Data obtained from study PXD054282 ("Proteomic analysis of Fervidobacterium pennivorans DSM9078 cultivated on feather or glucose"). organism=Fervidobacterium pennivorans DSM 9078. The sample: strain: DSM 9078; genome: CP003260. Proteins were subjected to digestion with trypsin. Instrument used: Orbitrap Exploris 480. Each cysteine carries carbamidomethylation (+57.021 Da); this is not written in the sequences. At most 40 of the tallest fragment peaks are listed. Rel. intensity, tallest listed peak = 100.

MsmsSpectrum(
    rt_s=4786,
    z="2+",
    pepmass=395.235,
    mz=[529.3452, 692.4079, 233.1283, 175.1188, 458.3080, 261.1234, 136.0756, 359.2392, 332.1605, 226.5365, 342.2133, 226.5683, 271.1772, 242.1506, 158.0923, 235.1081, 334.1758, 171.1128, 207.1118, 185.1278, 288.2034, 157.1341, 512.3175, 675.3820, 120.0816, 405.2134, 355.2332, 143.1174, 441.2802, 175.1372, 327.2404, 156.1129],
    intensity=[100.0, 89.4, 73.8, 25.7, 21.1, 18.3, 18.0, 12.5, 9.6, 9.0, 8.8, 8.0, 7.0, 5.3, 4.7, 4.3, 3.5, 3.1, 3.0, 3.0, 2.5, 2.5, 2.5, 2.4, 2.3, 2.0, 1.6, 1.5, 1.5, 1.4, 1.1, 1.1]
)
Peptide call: PYAVALR 99%
Molecular formula: C37H60N10O9 | Calculated monoisotopic mass: 788.4545 Da | Explained intensity: 95% | Backbone bonds with an ion: 6 of 6 | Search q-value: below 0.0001 | Species: Fervidobacterium pennivorans | Residues the ladder does not order: none
Assignments: 136.0756 imm(Y) | 143.1174 int AV-CO | 157.1341 int AL-CO | 158.0923 y1-NH3 | 171.1128 int AV | 175.1188 y1 | 185.1278 int AL | 207.1118 int YA-CO | 233.1283 a2 | 235.1081 int YA | 242.1506 int AVA | 261.1234 b2 | 271.1772 y2-NH3 | 288.2034 y2 | 332.1605 b3 | 334.1758 int YAV | 342.2133 y3-NH3 | 355.2332 int AVAL | 359.2392 y3 | 405.2134 int YAVA | 441.2802 y4-NH3 | 458.3080 y4 | 512.3175 y5-NH3 | 529.3452 y5 | 675.3820 y6-NH3 | 692.4079 y6